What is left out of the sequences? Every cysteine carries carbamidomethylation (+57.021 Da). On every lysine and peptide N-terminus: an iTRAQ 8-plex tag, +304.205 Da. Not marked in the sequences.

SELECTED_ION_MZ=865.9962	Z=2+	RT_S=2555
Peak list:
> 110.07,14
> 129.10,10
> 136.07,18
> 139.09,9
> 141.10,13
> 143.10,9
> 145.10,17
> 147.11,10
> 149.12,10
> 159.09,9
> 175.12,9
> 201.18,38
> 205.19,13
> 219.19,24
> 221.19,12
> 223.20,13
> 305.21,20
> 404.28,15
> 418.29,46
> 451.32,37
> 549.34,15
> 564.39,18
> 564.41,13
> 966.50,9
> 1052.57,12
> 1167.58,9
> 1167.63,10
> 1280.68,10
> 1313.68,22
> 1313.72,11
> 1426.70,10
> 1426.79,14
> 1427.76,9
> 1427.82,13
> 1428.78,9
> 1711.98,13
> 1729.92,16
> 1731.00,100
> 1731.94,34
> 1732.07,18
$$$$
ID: IMFEVQDLK
Conf.: 99%
Monoisotopic mass: 1729.9898 Da; Error: -6.9 ppm; Matched intensity: 37%; Bond coverage: 5 of 8
Ion assignments: {"y1": 451.32, "y2": 564.41, "y8": 1313.72, "b1": 418.29, "b2": 549.34, "b6": 1052.57, "b8": 1280.68, "precursor": 1731.00, "tag ion": 305.21}

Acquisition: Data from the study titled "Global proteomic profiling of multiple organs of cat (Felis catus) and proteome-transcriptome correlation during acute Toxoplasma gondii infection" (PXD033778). Taxonomy: Felis catus. Experimental condition: time: 7 days post-infection. Peptides were produced with trypsin as the protease. Measured on TripleTOF 5600.